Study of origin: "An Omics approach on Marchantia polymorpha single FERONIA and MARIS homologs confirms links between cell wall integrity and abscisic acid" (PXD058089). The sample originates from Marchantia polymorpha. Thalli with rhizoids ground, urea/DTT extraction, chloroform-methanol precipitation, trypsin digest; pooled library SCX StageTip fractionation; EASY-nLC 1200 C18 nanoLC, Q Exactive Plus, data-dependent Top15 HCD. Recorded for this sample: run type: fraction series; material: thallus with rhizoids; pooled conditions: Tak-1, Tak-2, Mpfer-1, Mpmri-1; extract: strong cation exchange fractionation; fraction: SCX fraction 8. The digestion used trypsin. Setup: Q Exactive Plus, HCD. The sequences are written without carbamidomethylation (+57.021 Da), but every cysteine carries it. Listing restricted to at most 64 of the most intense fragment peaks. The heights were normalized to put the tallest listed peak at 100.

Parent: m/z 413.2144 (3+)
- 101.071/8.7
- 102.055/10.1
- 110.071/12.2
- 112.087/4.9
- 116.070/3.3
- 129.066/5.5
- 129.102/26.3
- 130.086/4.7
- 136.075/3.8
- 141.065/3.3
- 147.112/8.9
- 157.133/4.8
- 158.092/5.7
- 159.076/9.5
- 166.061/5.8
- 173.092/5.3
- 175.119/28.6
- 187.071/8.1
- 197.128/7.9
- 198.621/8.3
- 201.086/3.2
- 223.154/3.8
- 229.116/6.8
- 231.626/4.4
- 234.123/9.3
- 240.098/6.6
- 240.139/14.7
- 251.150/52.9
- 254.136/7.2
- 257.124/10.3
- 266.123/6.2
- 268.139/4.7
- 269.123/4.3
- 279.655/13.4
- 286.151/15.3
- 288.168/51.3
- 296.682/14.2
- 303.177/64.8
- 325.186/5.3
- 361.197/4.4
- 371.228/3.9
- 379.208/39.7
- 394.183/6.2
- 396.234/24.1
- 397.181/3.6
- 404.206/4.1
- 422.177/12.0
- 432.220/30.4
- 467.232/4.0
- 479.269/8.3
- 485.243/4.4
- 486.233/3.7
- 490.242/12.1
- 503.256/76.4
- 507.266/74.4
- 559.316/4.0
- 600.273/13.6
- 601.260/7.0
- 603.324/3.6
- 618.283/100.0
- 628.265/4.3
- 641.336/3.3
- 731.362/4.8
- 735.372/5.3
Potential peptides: {"LHQQIDAEQR": 0.99}
Modified residues: none
Mass error: +0.2 ppm
Matched intensity: 71%
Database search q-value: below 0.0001
Interpreted peaks: y1 +R = 175.119, y2 +Q = 303.177, y3 +E = 432.220, y4 +A = 503.256, y5 +D = 618.283, y6 +I = 731.362, b2 +LH = 251.150, b3 +Q = 379.208, b4 +Q = 507.266, b4^2+ = 254.136, b6 +ID = 735.372, y1-NH3 = 158.092, y2-NH3 = 286.151, y4-H2O = 485.243, y4-NH3 = 486.233, y5-H2O = 600.273, y5-NH3 = 601.260, b3-H2O = 361.197, b4-NH3 = 490.242, b5-NH3 = 603.324, a2 = 223.154, a4 = 479.269, int(DA-CO) = 159.076, int(AE-CO) = 173.092, int(DA) = 187.071, int(AE) = 201.086, int(ID) = 229.116, int(QQ) = 257.124, int(HQ) = 266.123, int(HQQ) = 394.183, imm(Q) = 101.071, imm(E) = 102.055, imm(H) = 110.071, imm(R-NH3) = 112.087